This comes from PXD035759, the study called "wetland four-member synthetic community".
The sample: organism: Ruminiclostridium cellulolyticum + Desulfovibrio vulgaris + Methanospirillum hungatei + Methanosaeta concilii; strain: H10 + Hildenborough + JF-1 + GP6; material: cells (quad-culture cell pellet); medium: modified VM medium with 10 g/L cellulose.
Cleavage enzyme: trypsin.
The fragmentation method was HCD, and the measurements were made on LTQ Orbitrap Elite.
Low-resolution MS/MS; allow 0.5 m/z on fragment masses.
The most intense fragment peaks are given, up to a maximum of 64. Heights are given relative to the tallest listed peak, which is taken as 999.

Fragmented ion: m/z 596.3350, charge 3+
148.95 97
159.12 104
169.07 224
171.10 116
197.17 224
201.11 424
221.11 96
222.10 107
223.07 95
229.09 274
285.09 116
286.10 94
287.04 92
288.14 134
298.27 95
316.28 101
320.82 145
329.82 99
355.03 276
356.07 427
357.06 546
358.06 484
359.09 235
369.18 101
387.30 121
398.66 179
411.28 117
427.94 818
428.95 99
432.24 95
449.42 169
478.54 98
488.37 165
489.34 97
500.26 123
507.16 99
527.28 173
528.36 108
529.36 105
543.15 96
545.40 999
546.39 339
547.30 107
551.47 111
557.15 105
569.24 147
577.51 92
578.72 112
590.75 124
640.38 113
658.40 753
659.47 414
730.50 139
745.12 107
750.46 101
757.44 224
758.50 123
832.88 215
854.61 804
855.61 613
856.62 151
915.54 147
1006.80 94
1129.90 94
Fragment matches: y3 +VRL = 387.30; y4 +T = 488.37; y5 +G = 545.40; y7 +VI = 757.44; y8 +P = 854.61; y8^2 = 427.94; y9^2 +T = 478.54; b2 +VE = 229.09; b3 +S = 316.28; b5 +AL = 500.26; b16^2 = 750.46; b4-H2O = 369.18; a2 = 201.11; y2 or a3 = 288.14; y6^2 or b7^2 = 329.82; b7-H2O or y6-H2O = 640.38; b7 or y6 = 658.40; y5 M+1 = 546.39; y7 M+1 = 758.50
Best hit: VESALSASSTPVIGTVRL
P(correct): 99%
PTMs: none
Molecular formula: C77H135N21O27
Calculated mass: 1785.9836 Da
Precursor mass error: -0.3 ppm
Cleavages seen: 10 of 17
Observed mass: 1785.983 Da
Termini: one end was not made by the enzyme
Residues the ladder does not order: V1-E2, A4-L5, S6-S9, V12-I13, R17-L18